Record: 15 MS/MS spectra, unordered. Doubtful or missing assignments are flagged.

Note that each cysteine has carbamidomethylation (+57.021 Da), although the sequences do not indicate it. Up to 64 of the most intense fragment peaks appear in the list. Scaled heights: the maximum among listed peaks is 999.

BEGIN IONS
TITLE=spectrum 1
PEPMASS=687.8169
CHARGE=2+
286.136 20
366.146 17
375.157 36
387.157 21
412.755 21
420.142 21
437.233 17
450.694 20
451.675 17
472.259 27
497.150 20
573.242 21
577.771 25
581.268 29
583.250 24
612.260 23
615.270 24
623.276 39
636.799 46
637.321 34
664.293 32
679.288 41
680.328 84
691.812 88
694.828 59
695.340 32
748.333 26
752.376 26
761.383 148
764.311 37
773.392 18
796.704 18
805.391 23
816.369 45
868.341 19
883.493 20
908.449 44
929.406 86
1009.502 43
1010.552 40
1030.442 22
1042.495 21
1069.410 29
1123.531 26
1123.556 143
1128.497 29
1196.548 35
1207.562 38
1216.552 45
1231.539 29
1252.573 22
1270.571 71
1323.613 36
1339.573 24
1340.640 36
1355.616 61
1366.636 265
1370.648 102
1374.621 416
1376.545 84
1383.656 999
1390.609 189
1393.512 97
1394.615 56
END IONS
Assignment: TGSSLNSFYDQR (prob. 90%)
Matched intensity: 14%
Cleavages seen: 4 of 11
Organism: Mus musculus
Measured neutral mass: 1373.619 Da
Fragment ions:
- y4, 581.27
- y7, 929.41
- y8, 1042.50
- y10, 1216.55
- prec, 1374.62

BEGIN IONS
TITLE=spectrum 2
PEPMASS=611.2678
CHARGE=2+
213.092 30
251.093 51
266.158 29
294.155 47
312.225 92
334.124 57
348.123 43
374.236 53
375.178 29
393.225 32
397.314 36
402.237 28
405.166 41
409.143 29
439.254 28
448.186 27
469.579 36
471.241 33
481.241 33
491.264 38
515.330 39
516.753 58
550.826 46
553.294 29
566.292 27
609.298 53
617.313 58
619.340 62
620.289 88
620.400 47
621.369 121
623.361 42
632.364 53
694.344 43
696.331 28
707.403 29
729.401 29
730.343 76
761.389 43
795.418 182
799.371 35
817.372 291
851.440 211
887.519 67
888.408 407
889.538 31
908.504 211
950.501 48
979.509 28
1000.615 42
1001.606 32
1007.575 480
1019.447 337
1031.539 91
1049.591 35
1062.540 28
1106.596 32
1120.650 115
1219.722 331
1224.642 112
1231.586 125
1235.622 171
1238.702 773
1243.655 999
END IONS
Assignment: AMMASASDYFK (prob. 90%)
Matched intensity: 18%
Cleavages seen: 4 of 10
Organism: Mus musculus
Measured neutral mass: 1220.521 Da
Fragment ions:
- b3, 334.12
- b4, 405.17
- y6, 730.34
- y7-H2O, 799.37
- y7, 817.37
- y8, 888.41
- y9, 1019.45

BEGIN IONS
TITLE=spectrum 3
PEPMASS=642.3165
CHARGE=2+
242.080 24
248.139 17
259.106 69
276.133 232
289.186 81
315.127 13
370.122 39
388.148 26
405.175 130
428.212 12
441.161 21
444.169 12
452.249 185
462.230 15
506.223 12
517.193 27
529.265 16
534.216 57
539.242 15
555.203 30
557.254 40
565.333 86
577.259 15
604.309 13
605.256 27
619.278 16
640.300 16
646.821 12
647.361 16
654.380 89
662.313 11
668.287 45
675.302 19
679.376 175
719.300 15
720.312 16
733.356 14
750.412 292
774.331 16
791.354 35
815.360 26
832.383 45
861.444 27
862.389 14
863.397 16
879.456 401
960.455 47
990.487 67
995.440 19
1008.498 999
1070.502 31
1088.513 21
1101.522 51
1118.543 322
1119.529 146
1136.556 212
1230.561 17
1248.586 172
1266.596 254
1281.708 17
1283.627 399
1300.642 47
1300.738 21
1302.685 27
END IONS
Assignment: FQEEANIYAAK (prob. 65%); alternatively FQEEANLYAAK (prob. 30%)
Mass alone cannot separate the I and L versions.
Measured neutral mass: 1282.618 Da
Fragment ions for the first candidate:
- a2, 248.14
- b2-NH3, 259.11
- b2, 276.13
- y3, 289.19
- EAN internal, 315.13
- b3-NH3, 388.15
- b3, 405.18
- EANI internal, 428.21
- EEAN internal, 444.17
- y4, 452.25
- a4, 506.22
- b4-NH3, 517.19
- b4, 534.22
- y5, 565.33
- a5, 577.26
- b5, 605.26
- y6, 679.38
- b6, 719.30
- y7, 750.41
- b7-NH3, 815.36
- b7, 832.38
- y8-H2O, 861.44
- y8, 879.46
- y9-H2O, 990.49
- b8, 995.44
- y9, 1008.50
- y10-H2O, 1118.54
- y10, 1136.56
- prec, 1283.63

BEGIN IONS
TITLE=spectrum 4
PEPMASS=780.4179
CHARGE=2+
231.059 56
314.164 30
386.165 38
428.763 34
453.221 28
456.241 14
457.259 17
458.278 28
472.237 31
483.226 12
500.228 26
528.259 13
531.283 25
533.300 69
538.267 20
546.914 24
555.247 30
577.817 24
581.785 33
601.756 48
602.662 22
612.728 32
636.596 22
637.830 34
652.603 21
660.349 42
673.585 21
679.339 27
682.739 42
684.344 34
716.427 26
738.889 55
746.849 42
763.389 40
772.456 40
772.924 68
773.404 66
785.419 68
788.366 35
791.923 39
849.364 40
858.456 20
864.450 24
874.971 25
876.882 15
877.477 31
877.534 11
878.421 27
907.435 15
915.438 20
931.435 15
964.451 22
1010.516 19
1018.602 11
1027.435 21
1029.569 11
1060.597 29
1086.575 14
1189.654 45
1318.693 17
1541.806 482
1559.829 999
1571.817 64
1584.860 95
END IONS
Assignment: QLEEALETLKTER (prob. 90%)
Matched intensity: 37%
Cleavages seen: 5 of 12
Organism: Mus musculus
Measured neutral mass: 1558.821 Da
Fragment ions:
- a4, 472.24
- b4, 500.23
- y4, 533.30
- b6, 684.34
- y7-H2O, 858.46
- b9-NH3, 1010.52
- y9, 1060.60
- y10, 1189.65
- y11, 1318.69
- prec, 1559.83

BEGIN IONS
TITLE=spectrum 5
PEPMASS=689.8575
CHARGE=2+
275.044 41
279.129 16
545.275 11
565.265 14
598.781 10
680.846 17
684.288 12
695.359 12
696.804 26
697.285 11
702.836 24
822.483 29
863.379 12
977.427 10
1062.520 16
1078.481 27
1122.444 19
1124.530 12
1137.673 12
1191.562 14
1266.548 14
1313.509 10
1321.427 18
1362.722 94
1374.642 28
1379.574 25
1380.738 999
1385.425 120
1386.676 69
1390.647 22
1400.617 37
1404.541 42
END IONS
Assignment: EHLNIQDPEKR (prob. 60%)
Measured neutral mass: 1377.700 Da
Fragment ions:
- prec-H2O++, 680.85

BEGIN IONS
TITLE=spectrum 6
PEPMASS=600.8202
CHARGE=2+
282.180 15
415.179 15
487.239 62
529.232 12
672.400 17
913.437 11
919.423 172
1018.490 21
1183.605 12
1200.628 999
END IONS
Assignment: ARADDELAALR (prob. 60%)
Measured neutral mass: 1199.626 Da
Fragment ions:
- b5, 529.23
- y6, 672.40
- b9, 913.44
- prec, 1200.63

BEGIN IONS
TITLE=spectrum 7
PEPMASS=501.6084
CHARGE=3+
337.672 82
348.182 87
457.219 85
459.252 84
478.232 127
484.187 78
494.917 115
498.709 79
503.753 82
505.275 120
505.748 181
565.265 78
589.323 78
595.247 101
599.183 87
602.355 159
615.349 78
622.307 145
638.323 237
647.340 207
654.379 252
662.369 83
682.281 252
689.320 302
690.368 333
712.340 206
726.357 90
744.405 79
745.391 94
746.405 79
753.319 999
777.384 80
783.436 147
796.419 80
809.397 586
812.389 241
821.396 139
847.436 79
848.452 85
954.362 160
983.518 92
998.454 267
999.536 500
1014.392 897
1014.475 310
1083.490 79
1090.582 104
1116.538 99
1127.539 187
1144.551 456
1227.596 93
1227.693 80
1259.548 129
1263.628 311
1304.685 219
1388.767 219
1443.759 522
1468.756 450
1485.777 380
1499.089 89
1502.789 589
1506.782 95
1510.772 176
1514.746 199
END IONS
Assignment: NGERPPHEVQVIK (prob. 90%)
Matched intensity: 8%
Cleavages seen: 4 of 12
Organism: Mus musculus
Measured neutral mass: 1501.803 Da
Fragment ions:
- b4, 457.22
- b11++, 622.31
- b10-NH3, 1127.54
- b10, 1144.55
- y12, 1388.77

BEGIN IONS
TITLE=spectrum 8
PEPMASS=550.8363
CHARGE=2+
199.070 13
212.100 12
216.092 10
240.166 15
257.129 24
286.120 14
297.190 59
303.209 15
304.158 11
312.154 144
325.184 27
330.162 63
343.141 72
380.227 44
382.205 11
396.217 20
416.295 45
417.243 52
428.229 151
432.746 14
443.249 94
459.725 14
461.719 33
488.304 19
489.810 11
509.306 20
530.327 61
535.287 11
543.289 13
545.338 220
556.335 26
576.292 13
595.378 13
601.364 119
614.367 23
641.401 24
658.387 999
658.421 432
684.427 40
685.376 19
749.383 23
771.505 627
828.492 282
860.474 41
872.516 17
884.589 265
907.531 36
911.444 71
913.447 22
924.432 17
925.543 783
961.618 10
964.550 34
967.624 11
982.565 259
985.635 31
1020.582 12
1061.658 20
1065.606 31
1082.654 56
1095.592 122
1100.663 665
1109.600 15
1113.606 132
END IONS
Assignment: EISLLKELR (prob. 70%); alternatively ESILLKELR (prob. 30%)
The peaks leave doubt about the order of one residue pair.
Measured neutral mass: 1099.658 Da
Fragment ions for the first candidate:
- b3-H2O, 312.15
- b3, 330.16
- y3, 417.24
- b4, 443.25
- y4, 545.34
- b5, 556.34
- y5-NH3, 641.40
- y5, 658.42
- b6, 684.43
- y6, 771.51
- prec, 1100.66

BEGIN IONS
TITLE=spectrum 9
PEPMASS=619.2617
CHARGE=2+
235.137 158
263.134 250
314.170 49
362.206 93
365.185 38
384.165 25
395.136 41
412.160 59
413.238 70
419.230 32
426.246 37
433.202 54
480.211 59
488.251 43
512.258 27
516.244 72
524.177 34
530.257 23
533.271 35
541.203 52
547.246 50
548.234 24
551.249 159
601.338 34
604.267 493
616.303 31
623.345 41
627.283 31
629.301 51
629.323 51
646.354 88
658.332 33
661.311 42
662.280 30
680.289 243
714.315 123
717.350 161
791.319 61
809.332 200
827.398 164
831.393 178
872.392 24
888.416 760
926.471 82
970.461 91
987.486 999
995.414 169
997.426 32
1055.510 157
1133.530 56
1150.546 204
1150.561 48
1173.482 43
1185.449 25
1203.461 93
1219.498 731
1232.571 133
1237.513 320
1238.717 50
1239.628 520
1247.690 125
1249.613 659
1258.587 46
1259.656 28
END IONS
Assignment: QNWEEADSMK (prob. 90%)
Matched intensity: 16%
Cleavages seen: 6 of 9
Organism: Mus musculus
Measured neutral mass: 1236.509 Da
Fragment ions:
- y3, 365.19
- b3-NH3, 412.16
- y4, 480.21
- b4-NH3, 541.20
- y5, 551.25
- y6-H2O, 662.28
- y6, 680.29
- y7-H2O, 791.32
- y7, 809.33
- y8, 995.41
- prec, 1237.51

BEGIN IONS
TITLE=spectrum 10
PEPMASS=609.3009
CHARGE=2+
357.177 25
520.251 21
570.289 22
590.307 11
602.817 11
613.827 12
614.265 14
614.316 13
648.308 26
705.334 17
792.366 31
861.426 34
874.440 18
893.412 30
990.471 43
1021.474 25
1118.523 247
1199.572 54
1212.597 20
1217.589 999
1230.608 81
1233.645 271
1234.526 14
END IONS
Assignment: NLENVQNQMK (prob. 90%)
Matched intensity: 57%
Cleavages seen: 4 of 9
Organism: Mus musculus
Measured neutral mass: 1216.587 Da
Fragment ions:
- b3, 357.18
- y4, 520.25
- b5, 570.29
- y5, 648.31
- y7, 861.43
- y8, 990.47
- prec, 1217.59

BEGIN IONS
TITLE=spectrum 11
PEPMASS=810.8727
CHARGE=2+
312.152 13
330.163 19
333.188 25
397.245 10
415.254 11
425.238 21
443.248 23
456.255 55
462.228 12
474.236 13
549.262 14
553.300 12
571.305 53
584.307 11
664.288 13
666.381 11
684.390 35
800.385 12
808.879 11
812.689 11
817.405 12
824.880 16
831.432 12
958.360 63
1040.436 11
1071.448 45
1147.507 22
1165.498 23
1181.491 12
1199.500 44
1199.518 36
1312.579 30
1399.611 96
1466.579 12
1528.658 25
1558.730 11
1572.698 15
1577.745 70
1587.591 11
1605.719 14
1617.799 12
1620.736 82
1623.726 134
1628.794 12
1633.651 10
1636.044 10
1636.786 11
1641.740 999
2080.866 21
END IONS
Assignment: GGLM[+15.9949]VSEMESQPPSR (prob. 90%)
Matched intensity: 10%
Cleavages seen: 4 of 14
Organism: Mus musculus
Measured neutral mass: 1619.731 Da
Fragment ions:
- y4, 456.26
- b5, 474.24
- y5, 584.31
- y7, 800.39
- y10, 1147.51
- b11, 1165.50
- prec, 1620.74

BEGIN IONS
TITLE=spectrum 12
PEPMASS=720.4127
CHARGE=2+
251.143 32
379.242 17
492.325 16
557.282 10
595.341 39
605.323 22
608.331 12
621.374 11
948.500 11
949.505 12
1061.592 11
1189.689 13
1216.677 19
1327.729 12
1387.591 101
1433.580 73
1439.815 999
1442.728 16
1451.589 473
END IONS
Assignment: LHKLETLTASQAK (prob. 90%)
Matched intensity: 61%
Cleavages seen: 5 of 12
Organism: Mus musculus
Measured neutral mass: 1438.811 Da
Fragment ions:
- b3, 379.24
- b4, 492.33
- y11++, 595.34
- y6, 605.32
- b5, 621.37
- y9, 948.50
- y9 isotope, 949.51
- y10, 1061.59
- y11, 1189.69
- prec, 1439.82

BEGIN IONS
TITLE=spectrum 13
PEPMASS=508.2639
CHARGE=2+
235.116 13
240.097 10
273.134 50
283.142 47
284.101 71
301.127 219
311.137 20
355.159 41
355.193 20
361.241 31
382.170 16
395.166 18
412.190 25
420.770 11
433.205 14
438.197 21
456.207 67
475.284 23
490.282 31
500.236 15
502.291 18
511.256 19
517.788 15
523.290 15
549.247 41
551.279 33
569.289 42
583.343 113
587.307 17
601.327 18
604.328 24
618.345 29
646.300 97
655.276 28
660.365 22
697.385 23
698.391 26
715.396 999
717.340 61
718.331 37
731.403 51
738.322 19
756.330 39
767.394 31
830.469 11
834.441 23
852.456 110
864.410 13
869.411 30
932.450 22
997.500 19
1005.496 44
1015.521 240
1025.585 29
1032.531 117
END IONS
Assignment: YHPQETLK (prob. 99%)
Matched intensity: 63%
Cleavages seen: 7 of 7
Organism: Mus musculus
Measured neutral mass: 1014.513 Da
Fragment ions:
- HP internal, 235.12
- a2, 273.13
- b2, 301.13
- PQE internal, 355.16
- y3, 361.24
- PQET internal, 456.21
- y4, 490.28
- PQETL internal, 569.29
- y5-NH3, 601.33
- y5, 618.35
- b5, 655.28
- y6-H2O, 697.39
- y6, 715.40
- b6-H2O, 738.32
- b6, 756.33
- y7-H2O, 834.44
- y7, 852.46
- b7, 869.41
- prec, 1015.52

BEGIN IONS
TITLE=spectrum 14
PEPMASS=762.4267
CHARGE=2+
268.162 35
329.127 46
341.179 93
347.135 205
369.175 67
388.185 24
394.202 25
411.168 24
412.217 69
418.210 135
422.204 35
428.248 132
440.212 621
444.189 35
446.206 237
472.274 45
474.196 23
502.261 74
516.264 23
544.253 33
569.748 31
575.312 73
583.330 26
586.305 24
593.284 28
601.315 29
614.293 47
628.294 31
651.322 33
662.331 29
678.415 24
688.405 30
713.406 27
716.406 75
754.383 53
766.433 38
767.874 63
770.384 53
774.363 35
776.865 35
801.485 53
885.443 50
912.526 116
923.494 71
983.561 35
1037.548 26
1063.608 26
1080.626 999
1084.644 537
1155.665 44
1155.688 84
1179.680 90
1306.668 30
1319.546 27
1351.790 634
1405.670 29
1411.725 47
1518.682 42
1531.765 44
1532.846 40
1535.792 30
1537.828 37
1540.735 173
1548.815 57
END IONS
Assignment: GDPVAPSVLLFPPSK (prob. 99%)
Matched intensity: 40%
Cleavages seen: 7 of 14
Measured neutral mass: 1522.839 Da
Fragment ions:
- a4, 341.18
- b4, 369.18
- a5, 412.22
- b5-H2O, 422.20
- y4, 428.25
- b5, 440.21
- y5, 575.31
- y6, 688.41
- y7, 801.49
- y10, 1084.64
- y11, 1155.69
- y13, 1351.79

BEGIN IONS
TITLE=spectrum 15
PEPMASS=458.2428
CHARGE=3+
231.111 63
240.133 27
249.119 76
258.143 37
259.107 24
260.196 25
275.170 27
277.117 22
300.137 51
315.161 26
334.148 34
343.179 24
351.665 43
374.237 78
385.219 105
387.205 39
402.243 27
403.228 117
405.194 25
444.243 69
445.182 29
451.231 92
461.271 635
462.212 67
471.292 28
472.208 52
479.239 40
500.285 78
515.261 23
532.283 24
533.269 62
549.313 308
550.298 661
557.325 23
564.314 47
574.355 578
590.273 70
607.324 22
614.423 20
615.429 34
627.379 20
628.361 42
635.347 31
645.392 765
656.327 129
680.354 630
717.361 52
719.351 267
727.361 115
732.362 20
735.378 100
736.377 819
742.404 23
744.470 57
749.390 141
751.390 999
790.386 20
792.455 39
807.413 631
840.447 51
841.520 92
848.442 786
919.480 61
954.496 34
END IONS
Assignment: YAALNLAALHCR (prob. 90%)
Matched intensity: 5%
Cleavages seen: 5 of 11
Organism: Mus musculus
Measured neutral mass: 1371.707 Da
Fragment ions:
- y3, 472.21
- b5-H2O, 515.26
- b5, 533.27
- y5, 656.33
- y6, 727.36
- y7, 840.45
- y8, 954.50

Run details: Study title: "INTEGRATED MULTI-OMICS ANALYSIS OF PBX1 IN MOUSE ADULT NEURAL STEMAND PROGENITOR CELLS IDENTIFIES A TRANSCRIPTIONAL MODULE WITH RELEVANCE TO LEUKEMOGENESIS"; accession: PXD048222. Derived from Mus musculus. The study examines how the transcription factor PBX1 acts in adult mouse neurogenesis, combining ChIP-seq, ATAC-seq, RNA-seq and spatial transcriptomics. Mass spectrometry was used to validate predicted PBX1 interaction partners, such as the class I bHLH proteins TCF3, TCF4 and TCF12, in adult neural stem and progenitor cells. Digestion of the proteins employed trypsin. Mass spectrometer used: timsTOF Pro 2. Fragments with a clear isotope pattern were recalculated as singly charged ions.